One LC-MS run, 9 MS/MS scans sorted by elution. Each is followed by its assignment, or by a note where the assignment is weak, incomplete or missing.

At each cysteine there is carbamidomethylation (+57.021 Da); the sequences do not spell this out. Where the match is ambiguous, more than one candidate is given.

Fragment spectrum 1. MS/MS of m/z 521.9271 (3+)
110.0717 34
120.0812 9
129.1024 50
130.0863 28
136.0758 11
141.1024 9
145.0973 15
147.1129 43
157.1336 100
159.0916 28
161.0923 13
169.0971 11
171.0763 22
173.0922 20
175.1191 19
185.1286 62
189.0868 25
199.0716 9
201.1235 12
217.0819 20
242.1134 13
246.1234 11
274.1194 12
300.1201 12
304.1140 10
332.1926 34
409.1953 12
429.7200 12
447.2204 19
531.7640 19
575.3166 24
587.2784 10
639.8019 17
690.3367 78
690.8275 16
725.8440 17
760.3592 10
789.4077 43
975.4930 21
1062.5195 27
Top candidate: IATSESWVDKN[Deamidated]GQK
Reliability: 0.99
Chemical formula: C67H106N18O25; Error: +1.2 ppm; Protein: Single-stranded DNA-binding protein (ssb, Q1DDE2); Order not fixed by the main ion series: S4-E5, G12-Q13
Fragment matches:
- y1-H2O, 129.1024
- y1-NH3, 130.0863
- internal-AT-CO, 145.0973
- y1, 147.1129
- a2, 157.1336
- imm(W), 159.0916
- internal-TS-CO, 161.0923
- internal-TS-H2O, 171.0763
- internal-AT, 173.0922
- b2, 185.1286
- internal-TS, 189.0868
- internal-SE-H2O, 199.0716
- internal-SE, 217.0819
- internal-SW-CO, 246.1234
- internal-SW, 274.1194
- internal-SES, 304.1140
- y3, 332.1926
- y4, 447.2204
- y9(2+), 531.7640
- y5, 575.3166
- y10-H2O(2+), 587.2784
- y11(2+), 639.8019
- y6, 690.3367
- y13(2+), 725.8440
- y7, 789.4077
- y8, 975.4930
- y9, 1062.5195

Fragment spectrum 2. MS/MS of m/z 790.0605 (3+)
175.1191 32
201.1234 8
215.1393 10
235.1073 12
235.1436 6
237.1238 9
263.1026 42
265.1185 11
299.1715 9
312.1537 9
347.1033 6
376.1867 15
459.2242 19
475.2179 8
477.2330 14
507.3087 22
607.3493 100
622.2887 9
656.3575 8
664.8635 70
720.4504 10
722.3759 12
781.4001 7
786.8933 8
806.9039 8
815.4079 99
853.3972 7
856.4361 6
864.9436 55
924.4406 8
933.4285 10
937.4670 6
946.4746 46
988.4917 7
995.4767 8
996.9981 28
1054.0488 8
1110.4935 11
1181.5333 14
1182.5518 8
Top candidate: FDLTYVGEDN[Deamidated]AEHRPVVLHR
Reliability: 0.98
Chemical formula: C105H158N30O33; Error: -0.5 ppm; Protein: Threonine--tRNA ligase (thrS, Q1D6E3); Order not fixed by the main ion series: F1-D2, A11-E12, H13-R14, P15-H19
Fragment matches:
- y1, 175.1191
- internal-LT, 215.1393
- a2, 235.1073
- internal-TY-CO, 237.1238
- b2, 263.1026
- internal-TY, 265.1185
- b3, 376.1867
- b4-H2O, 459.2242
- b4, 477.2330
- y8(2+), 507.3087
- y10(2+), 607.3493
- b5-H2O, 622.2887
- y11(2+), 664.8635
- y6, 720.4504
- y12(2+), 722.3759
- y13(2+), 786.8933
- y14(2+), 815.4079
- y15-NH3(2+), 856.4361
- y15(2+), 864.9436
- y16-H2O(2+), 937.4670
- y16(2+), 946.4746
- y17-NH3(2+), 988.4917
- y17(2+), 996.9981

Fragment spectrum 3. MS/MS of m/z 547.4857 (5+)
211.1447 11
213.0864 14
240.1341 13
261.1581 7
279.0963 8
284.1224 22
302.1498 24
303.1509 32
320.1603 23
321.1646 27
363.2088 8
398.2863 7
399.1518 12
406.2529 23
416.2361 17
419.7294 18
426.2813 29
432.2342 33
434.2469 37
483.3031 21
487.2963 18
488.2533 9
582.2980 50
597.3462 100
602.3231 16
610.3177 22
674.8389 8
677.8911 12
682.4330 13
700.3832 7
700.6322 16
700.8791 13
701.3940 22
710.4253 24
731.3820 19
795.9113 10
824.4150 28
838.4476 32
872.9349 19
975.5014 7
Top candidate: RLGVGNLYDPGEIEMLHHVDQALR isolated at M+1
Reliability: 0.99
Chemical formula: C119H190N36O36S; Protein: Protein translocase subunit SecA (secA, Q1D1H8); Order not fixed by the main ion series: R1-V4, Y8-D9, M15-L16, Q21-R24
Fragment matches:
- internal-DP, 213.0864
- internal-YD, 279.0963
- internal-PGE, 284.1224
- a4, 398.2863
- internal-DPGE, 399.1518
- y7(2+), 419.7294
- b4, 426.2813
- b5, 483.3031
- y4, 487.2963
- y8(2+), 488.2533
- y15(3+), 582.2980
- b6, 597.3462
- y5, 602.3231
- y10(2+), 610.3177
- y11(2+), 674.8389
- a7, 682.4330
- y6, 701.3940
- b7, 710.4253
- y12(2+), 731.3820
- y13(2+), 795.9113
- y14(2+), 824.4150
- y7, 838.4476
- y15(2+), 872.9349
- y8, 975.5014

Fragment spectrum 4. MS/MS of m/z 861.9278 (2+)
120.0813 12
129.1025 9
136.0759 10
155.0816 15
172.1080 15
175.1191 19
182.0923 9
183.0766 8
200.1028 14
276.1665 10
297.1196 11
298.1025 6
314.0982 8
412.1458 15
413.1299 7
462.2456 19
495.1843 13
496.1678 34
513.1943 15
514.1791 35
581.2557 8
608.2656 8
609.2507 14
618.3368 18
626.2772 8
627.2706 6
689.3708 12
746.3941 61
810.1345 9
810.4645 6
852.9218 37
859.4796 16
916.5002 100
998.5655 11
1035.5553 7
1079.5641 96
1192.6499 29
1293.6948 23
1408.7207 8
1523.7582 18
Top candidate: QAN[Deamidated]DTLYGLGAGVWTR
Reliability: 0.99
Chemical formula: C76H115N21O25; Error: +2.2 ppm; Protein: Aldehyde dehydrogenase family protein (MXAN_5040, Q1D2C8); Order not fixed by the main ion series: Q1-A2, G12-V13
Fragment matches:
- imm(Y), 136.0759
- a2, 172.1080
- y1, 175.1191
- b2-H2O, 182.0923
- b2-NH3, 183.0766
- b2, 200.1028
- y2, 276.1665
- b3-H2O, 297.1196
- b3-NH3, 298.1025
- b4-H2O, 412.1458
- b4-NH3, 413.1299
- y3, 462.2456
- b5-H2O, 513.1943
- b5-NH3, 514.1791
- y5, 618.3368
- b6-H2O, 626.2772
- y6, 689.3708
- y7, 746.3941
- precursor-H2O(2+), 852.9218
- y8, 859.4796
- y9, 916.5002
- y10, 1079.5641
- y11, 1192.6499
- y12, 1293.6948
- y13, 1408.7207
- y14, 1523.7582

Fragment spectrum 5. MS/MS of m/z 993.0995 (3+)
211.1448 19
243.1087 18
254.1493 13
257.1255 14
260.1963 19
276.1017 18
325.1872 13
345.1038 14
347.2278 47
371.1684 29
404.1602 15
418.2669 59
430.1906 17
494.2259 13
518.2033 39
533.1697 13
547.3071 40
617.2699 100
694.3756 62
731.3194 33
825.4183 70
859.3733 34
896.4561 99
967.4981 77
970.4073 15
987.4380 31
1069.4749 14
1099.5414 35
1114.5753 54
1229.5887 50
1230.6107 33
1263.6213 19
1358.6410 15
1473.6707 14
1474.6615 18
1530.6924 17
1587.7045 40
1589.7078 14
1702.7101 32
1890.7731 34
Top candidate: M[Oxidation]QQNVNQQVGMDGGDEDFAAMFEASLK isolated at M+1
Reliability: 0.99
Chemical formula: C123H190N34O46S3; Protein: Small ribosomal subunit protein bS1 (rpsA, Q1D5U8); Order not fixed by the main ion series: M1-Q2, G10-M11, L26-K27
Fragment matches:
- internal-QN, 243.1087
- internal-QQ, 257.1255
- y2, 260.1963
- b2, 276.1017
- internal-DGGD, 345.1038
- y3, 347.2278
- internal-QQN, 371.1684
- b3, 404.1602
- y4, 418.2669
- b4, 518.2033
- y5, 547.3071
- b5, 617.2699
- y6, 694.3756
- b6, 731.3194
- y7, 825.4183
- b7, 859.3733
- y8, 896.4561
- y9, 967.4981
- b8-NH3, 970.4073
- b8, 987.4380
- b9-NH3, 1069.4749
- y10, 1114.5753
- y11, 1229.5887
- y12, 1358.6410
- y13, 1473.6707
- y13 13C, 1474.6615
- y14, 1530.6924
- y15, 1587.7045
- y16, 1702.7101
- y18, 1890.7731

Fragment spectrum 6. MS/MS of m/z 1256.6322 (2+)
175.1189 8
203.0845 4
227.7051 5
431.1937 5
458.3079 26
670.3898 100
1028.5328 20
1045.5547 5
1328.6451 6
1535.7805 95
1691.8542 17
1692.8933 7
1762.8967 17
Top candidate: MALDYGVAGVPETYFIDPN[Deamidated]GIIR
Reliability: 0.90
Chemical formula: C115H174N26O35S; Error: +5.7 ppm; Protein: Thiol:disulfide interchange protein DsbE (dsbE, Q1D7C2); Order not fixed by the main ion series: M1-A2, L3-D4, Y5-V7, G9-V10, P11-Y14, F15-D17, P18-N19, G20-I22
Fragment matches:
- y1, 175.1189
- b2, 203.0845
- b4, 431.1937
- y4, 458.3079
- y6, 670.3898
- y9-NH3, 1028.5328
- y9, 1045.5547
- y13, 1535.7805
- y15, 1691.8542
- y16, 1762.8967

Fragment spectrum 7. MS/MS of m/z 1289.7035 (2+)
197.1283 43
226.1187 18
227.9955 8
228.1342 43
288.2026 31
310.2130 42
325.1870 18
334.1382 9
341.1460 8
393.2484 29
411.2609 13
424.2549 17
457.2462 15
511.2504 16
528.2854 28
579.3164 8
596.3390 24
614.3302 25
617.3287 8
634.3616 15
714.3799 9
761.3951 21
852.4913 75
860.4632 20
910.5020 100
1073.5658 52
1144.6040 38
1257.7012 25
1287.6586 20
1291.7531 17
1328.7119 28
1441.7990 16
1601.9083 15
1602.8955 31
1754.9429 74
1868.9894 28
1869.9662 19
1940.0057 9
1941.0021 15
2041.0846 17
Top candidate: VQPVLTANPSELALAYPVSVAYFK isolated at M+1
Reliability: 0.98
Chemical formula: C122H189N27O34; Protein: Tetratricopeptide repeat protein (MXAN_4561, Q1D3P4); Order not fixed by the main ion series: V1-Q2, P9-E11, P17-V18, S19-V20, Y22-K24
Fragment matches:
- internal-PV, 197.1283
- internal-QP, 226.1187
- b2, 228.1342
- internal-PVL, 310.2130
- b3, 325.1870
- internal-PVLT, 411.2609
- b4, 424.2549
- y3, 457.2462
- y4-NH3, 511.2504
- y4, 528.2854
- internal-PVLTAN, 596.3390
- internal-PVSVAY, 617.3287
- y6, 714.3799
- y8, 910.5020
- y9, 1073.5658
- y10, 1144.6040
- y11, 1257.7012
- y12, 1328.7119
- y13, 1441.7990
- y16, 1754.9429
- y17, 1868.9894
- y18, 1940.0057
- y18 13C, 1941.0021
- y19, 2041.0846

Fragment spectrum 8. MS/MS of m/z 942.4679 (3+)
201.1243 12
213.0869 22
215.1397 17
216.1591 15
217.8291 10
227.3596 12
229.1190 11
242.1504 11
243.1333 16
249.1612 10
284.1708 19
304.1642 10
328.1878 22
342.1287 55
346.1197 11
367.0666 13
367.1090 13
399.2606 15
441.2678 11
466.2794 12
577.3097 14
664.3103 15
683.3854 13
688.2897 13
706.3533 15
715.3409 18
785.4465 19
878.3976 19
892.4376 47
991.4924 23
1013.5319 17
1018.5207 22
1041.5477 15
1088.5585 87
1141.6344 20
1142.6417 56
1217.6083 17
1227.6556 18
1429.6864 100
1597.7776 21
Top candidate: LDVLVCNAGVWPAPDEPVWEMSLAR isolated at M+1
Reliability: 0.99
Chemical formula: C127H194N32O37S2; Protein: NAD dependent epimerase/dehydratase family protein (MXAN_4370, Q1D480); Order not fixed by the main ion series: L1-D2, V5-V10, P12-A13, P14-D15, M21-R25
Fragment matches:
- a2, 201.1243
- internal-PD, 213.0869
- b2, 229.1190
- b3, 328.1878
- internal-PDE, 342.1287
- internal-CNA, 346.1197
- b4, 441.2678
- y5, 577.3097
- y6, 706.3533
- y12(2+), 715.3409
- y7, 892.4376
- y8, 991.4924
- b10, 1041.5477
- y9, 1088.5585
- y10, 1217.6083
- y12, 1429.6864
- y14, 1597.7776

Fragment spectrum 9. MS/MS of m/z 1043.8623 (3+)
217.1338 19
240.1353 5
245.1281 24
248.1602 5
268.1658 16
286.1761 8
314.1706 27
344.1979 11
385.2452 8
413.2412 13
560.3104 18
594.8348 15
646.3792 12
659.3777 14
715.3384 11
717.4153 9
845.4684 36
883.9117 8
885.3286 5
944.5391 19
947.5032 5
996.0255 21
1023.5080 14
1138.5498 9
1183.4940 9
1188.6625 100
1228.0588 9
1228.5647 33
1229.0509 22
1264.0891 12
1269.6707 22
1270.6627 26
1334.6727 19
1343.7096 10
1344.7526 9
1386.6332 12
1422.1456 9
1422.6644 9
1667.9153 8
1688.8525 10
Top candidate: AELVFVGEGPGENEDLQGVPFVGAAGDLLTK isolated at M+1
Reliability: 0.40
Runners-up: AELVFVGEGPGEN[Deamidated]EDLQGVPFVGAAGDLLTK (0.40); AELVFVGEGPGENEDLQ[Deamidated]GVPFVGAAGDLLTK (0.10)
Deamidation and a 13C precursor both add about 1 Da.
Protein: Type-4 uracil-DNA glycosylase (MXAN_4393, Q1D457)
Fragment matches for the first candidate:
- internal-PF-CO, 217.1338
- internal-PF, 245.1281
- y2, 248.1602
- a3, 286.1761
- b3, 314.1706
- internal-VPF, 344.1979
- a4, 385.2452
- b4, 413.2412
- b5, 560.3104
- y12(2+), 594.8348
- y6, 646.3792
- b6, 659.3777
- y7, 717.4153
- y9, 845.4684
- y10, 944.5391
- y12, 1188.6625
- y14, 1344.7526

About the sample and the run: Taxonomy: Myxococcus xanthus DK 1622. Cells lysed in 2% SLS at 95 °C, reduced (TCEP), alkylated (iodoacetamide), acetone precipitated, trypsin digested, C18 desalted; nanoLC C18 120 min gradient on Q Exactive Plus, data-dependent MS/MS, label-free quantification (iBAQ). Sample details: strain: DK1622 derivative. The peptides come from proteins digested with trypsin.